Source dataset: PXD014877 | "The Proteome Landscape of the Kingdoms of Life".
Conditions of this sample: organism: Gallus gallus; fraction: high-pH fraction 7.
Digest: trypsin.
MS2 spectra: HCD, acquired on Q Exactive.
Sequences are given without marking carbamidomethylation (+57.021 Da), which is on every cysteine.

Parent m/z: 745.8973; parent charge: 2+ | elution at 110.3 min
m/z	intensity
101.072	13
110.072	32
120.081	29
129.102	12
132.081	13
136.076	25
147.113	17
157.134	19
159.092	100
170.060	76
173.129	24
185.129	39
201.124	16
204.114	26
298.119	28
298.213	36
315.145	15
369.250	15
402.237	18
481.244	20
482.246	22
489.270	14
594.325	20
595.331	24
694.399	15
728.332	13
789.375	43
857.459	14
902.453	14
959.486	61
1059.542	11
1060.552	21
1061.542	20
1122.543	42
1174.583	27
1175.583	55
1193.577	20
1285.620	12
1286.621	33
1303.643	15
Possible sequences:
- ALLAYGIGQDSPTGK - near certain, 99%
Monoisotopic mass: 1489.7777 Da | Precursor error: +1.6 ppm | Explained intensity: 36% | Backbone bonds with an ion: 9 of 14 | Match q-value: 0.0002 | Measured neutral mass: 1489.780 Da | Cleavage: one end was not made by the enzyme
Fragment assignments:
147.113	y1
402.237	y4
489.270	y5
789.375	y8
902.453	y9
959.486	y10
1122.543	y11
1193.577	y12
185.129	b2
298.213	b3
369.250	b4
129.102	y1-H2O
157.134	a2
101.072	Imm-Q
136.076	Imm-Y